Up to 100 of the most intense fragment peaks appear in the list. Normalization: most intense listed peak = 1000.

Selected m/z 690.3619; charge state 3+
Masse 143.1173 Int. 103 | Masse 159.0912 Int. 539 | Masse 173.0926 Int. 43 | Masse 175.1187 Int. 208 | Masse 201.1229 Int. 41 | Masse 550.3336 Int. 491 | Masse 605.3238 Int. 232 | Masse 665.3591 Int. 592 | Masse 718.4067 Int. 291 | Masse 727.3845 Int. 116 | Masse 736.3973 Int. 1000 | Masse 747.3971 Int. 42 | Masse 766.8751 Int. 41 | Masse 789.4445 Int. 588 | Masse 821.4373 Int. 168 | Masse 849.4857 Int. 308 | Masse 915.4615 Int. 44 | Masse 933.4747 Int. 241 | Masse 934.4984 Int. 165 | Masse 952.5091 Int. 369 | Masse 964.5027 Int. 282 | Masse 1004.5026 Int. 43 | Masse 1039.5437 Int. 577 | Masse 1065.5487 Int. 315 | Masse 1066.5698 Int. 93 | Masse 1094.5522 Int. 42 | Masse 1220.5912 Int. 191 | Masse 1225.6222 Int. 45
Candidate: EAALRGFSTATDLADYLVR, good
Molecular formula: C91H145N25O30
Theoretical neutral mass: 2068.0589 Da
Mass error: +2.4 ppm
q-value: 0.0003
Protein: Argininosuccinate lyase (argH, P59618)
Measured neutral mass: 2068.064 Da
Stretches of unproven order: E1-T9, Y16-V18
Peak annotations:
173.0926,a2
175.1187,y1
550.3336,y4
665.3591,y5
727.3845,b7-H2O
736.3973,y6
849.4857,y7
915.4615,b9-H2O
933.4747,b9
964.5027,y8
1004.5026,b10
1065.5487,y9
1220.5912,b12

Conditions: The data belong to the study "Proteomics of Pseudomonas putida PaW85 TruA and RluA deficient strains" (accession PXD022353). Sampled organism(s): Pseudomonas putida KT2440. The sample: strain: PaW85 (KT2440 isogenic); material: whole cells; genotype: rluA deletion; medium: M9 glucose + casamino acids; time: mid-log phase. The digestion used trypsin. Spectra from LTQ Orbitrap XL.